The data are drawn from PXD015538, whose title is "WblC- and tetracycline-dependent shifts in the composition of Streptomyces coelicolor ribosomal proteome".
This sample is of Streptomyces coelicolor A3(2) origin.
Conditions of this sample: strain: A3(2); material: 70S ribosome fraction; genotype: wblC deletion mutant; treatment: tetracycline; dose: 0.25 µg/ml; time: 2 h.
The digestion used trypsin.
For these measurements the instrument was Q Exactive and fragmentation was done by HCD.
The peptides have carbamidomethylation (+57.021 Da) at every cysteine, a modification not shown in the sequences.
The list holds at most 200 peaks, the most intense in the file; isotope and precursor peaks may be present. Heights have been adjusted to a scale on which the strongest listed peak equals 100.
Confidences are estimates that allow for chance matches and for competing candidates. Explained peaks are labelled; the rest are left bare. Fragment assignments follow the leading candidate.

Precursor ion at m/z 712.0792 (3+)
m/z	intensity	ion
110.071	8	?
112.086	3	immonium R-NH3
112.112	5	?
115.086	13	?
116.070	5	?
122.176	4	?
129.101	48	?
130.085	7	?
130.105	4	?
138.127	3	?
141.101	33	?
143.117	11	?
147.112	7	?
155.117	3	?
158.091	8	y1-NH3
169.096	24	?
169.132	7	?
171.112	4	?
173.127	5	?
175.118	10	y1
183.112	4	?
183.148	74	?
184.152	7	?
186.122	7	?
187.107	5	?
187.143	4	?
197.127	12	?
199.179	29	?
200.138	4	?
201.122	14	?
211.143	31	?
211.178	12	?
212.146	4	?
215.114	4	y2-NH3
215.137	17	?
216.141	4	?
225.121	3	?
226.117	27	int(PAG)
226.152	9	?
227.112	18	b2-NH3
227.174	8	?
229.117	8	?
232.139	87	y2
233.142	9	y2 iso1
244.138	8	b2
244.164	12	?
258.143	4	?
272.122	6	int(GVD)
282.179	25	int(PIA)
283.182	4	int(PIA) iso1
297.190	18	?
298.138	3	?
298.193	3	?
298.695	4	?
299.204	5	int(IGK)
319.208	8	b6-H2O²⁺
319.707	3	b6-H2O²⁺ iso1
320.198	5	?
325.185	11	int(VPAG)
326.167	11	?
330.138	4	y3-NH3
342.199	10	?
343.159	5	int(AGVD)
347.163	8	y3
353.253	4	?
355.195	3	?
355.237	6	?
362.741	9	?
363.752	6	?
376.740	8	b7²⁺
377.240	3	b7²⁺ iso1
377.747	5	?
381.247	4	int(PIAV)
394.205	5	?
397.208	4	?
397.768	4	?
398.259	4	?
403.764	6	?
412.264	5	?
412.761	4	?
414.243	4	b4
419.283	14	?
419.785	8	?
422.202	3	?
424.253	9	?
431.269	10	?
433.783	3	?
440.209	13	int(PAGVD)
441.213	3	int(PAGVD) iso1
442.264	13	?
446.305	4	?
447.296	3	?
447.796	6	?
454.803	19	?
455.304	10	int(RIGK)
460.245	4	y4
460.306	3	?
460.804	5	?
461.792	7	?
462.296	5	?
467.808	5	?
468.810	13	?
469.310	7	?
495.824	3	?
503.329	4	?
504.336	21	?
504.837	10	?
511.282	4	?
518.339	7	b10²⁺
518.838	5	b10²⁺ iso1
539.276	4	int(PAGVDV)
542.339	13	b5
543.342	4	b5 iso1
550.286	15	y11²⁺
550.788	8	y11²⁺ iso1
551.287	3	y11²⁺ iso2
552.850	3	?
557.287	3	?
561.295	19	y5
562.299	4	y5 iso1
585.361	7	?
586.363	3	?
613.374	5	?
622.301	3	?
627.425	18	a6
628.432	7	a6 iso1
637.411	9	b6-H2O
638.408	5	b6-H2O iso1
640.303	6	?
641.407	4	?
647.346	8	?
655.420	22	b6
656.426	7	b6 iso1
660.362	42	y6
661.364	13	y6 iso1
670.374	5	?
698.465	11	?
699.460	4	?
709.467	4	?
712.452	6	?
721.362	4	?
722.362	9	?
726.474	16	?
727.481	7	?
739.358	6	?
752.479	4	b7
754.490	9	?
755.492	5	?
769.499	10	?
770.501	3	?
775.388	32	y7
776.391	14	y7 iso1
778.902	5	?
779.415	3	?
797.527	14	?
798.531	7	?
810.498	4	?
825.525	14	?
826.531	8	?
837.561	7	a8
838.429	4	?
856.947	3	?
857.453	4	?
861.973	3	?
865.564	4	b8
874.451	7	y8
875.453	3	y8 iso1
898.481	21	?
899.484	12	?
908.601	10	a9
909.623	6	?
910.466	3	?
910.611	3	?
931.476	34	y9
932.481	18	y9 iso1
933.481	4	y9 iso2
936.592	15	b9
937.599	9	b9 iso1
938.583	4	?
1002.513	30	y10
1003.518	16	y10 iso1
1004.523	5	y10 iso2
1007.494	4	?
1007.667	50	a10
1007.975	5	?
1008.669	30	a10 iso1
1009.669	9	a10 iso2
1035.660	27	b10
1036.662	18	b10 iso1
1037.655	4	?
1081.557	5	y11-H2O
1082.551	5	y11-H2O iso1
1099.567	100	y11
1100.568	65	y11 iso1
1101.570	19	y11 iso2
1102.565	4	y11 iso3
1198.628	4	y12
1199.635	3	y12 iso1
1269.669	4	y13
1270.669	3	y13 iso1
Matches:
1) SRIGKLPIAVPAGVDVTIDGR [0.99]
PTMs: none | Precursor error: -5.3 ppm | Share of listed intensity explained: 51% | Backbone bonds with an ion: 18 of 20 | Neutral mass: 2133.216 Da | Order not shown by the fragments: S1-R2, I3-G4